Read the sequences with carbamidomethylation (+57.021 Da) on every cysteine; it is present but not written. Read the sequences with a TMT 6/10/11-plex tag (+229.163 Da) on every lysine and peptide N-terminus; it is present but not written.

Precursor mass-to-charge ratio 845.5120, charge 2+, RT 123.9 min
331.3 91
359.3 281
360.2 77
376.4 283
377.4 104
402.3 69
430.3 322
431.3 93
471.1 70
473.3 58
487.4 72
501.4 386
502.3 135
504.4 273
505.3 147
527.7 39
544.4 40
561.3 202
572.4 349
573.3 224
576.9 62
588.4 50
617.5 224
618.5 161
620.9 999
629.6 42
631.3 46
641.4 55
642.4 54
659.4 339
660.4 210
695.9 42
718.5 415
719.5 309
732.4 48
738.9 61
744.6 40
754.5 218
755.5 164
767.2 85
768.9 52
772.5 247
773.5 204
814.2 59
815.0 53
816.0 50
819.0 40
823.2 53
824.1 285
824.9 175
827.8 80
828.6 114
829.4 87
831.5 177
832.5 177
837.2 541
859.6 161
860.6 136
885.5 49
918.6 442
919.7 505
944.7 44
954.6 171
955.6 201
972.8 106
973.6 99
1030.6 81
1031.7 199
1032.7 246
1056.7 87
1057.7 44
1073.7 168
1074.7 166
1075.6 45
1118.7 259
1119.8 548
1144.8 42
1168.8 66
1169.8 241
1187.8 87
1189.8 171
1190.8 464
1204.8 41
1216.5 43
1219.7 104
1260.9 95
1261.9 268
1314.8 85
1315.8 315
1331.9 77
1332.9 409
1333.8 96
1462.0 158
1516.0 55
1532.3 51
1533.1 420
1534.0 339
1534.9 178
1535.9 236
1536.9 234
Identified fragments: 331.3 -> a1 | 359.3 -> b1 | 360.2 -> b1 13C | 376.4 -> y1 | 377.4 -> y1 13C | 402.3 -> a2 | 430.3 -> b2 | 431.3 -> b2 13C | 473.3 -> a3 | 487.4 -> y2-NH3 | 501.4 -> b3 | 502.3 -> b3 13C | 504.4 -> y2 | 544.4 -> a4 | 572.4 -> b4 | 617.5 -> y3 | 631.3 -> a5 | 641.4 -> b5-H2O | 659.4 -> b5 | 718.5 -> y4 | 754.5 -> b6-H2O | 772.5 -> b6 | 859.6 -> b7 | 918.6 -> y6 | 944.7 -> a8 | 954.6 -> b8-H2O | 1031.7 -> y7 | 1073.7 -> b9 | 1118.7 -> y8 | 1168.8 -> b10-H2O | 1189.8 -> y9 | 1260.9 -> y10 | 1314.8 -> b11 | 1331.9 -> y11
Sequences that fit:
#1 EAAASLSLTLQK, 0.99
Theoretical neutral mass: 1689.0078 Da
Intensity explained: 35%
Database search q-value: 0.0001
Measured neutral mass: 1689.009 Da
Order not shown by the fragments: none

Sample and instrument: Sample species: Homo sapiens. Experimental condition: run type: fraction series; strain: Jurkat; material: cells; health: T-cell acute lymphoblastic leukemia cell line; time: 4 hours; tmt channels: vehicle (DMSO) x3, ALV1 1 µM, ALV2 1 µM; fraction: 14. Peptides were produced with trypsin as the protease. Peptides were fragmented with CID and the spectra were recorded on Orbitrap Fusion Lumos. MS2 resolution: low (0.5 m/z tolerance).